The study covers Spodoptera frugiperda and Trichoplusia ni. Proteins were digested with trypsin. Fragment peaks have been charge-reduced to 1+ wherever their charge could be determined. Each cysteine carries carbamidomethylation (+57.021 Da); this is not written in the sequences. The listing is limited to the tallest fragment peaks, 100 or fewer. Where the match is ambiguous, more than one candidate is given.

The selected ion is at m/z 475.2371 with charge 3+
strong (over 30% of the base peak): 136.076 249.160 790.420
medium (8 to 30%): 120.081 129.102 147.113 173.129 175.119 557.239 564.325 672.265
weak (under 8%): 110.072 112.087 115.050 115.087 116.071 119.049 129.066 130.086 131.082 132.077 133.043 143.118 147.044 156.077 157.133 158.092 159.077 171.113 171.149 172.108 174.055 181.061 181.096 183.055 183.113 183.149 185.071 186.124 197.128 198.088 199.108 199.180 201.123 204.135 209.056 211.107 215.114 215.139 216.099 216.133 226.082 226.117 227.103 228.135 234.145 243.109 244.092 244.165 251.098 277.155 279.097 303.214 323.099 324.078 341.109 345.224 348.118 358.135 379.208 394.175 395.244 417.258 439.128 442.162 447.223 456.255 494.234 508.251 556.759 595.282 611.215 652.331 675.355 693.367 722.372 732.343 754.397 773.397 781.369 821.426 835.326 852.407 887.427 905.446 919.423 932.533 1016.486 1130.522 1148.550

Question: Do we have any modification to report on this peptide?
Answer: The answer is no.

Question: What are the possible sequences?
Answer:
1. YLNQDPEFNKR - very high, 99%

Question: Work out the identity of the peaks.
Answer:
ion	m/z
immonium R-NH3	112.09
immonium F	120.08
immonium Y	136.08
y1-NH3	158.09
y1	175.12
int. PE-CO	199.11
int. NQ-CO	215.11
int. QD-CO	216.10
int. PE	227.10
int. LN	228.14
int. NQ	243.11
int. QD	244.09
a2	249.16
b2	277.16
y2	303.21
int. NQD	358.14
y3	417.26
y8-H2O++	508.25
y4	564.33
y5-H2O	675.36
y5	693.37
y6-NH3	773.40
y6	790.42
y7	905.45
y8-NH3	1016.49
y9-NH3	1130.52

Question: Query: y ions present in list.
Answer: y1, y2, y3, y4, y5, y6 and y7.

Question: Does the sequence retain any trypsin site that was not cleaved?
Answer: 1, located after K10.